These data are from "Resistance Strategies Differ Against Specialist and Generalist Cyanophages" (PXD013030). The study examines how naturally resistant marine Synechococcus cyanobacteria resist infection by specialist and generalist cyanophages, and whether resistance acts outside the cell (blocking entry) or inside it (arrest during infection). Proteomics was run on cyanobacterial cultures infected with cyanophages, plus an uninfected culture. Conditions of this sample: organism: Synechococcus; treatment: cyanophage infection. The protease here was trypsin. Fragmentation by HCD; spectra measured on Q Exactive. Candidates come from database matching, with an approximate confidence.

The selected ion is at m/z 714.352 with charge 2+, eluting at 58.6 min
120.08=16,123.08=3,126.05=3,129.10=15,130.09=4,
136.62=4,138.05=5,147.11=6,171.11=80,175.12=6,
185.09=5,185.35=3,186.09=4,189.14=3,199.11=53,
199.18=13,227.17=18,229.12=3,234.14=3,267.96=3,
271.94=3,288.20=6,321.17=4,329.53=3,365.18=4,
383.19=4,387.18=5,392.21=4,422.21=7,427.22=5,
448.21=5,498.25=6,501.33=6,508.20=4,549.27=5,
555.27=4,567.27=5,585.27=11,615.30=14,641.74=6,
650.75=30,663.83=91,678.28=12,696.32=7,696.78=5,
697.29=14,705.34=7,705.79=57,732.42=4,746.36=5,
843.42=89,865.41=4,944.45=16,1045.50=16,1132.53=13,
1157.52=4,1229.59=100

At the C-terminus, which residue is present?
Lysine, i.e. K.

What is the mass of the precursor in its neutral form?
Using (m/z − 1.00728) × 2, the mass is 1426.689 Da.

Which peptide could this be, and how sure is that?
TPPSTTPPAQESSK (0.99)

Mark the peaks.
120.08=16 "n/a",123.08=3 "n/a",126.05=3 "n/a",129.10=15 "y1-H2O",130.09=4 "y1-NH3",
136.62=4 "n/a",138.05=5 "n/a",147.11=6 "y1",171.11=80 "a2",175.12=6 "n/a",
185.09=5 "internal PS",185.35=3 "n/a",186.09=4 "n/a",189.14=3 "n/a",199.11=53 "b2",
199.18=13 "n/a",227.17=18 "n/a",229.12=3 "n/a",234.14=3 "y2",267.96=3 "n/a",
271.94=3 "n/a",288.20=6 "n/a",321.17=4 "y3",329.53=3 "n/a",365.18=4 "b4-H2O",
383.19=4 "b4",387.18=5 "internal PSTT",392.21=4 "n/a",422.21=7 "y8 2+",427.22=5 "n/a",
448.21=5 "n/a",498.25=6 "n/a",501.33=6 "n/a",508.20=4 "n/a",549.27=5 "n/a",
555.27=4 "n/a",567.27=5 "b6-H2O",585.27=11 "b6",615.30=14 "y12 2+",641.74=6 "n/a",
650.75=30 "n/a",663.83=91 "y13 2+",678.28=12 "n/a",696.32=7 "n/a",696.78=5 "n/a",
697.29=14 "n/a",705.34=7 "precursor-H2O 2+",705.79=57 "n/a",732.42=4 "n/a",746.36=5 "y7",
843.42=89 "y8",865.41=4 "n/a",944.45=16 "y9",1045.50=16 "y10",1132.53=13 "y11",
1157.52=4 "n/a",1229.59=100 "y12"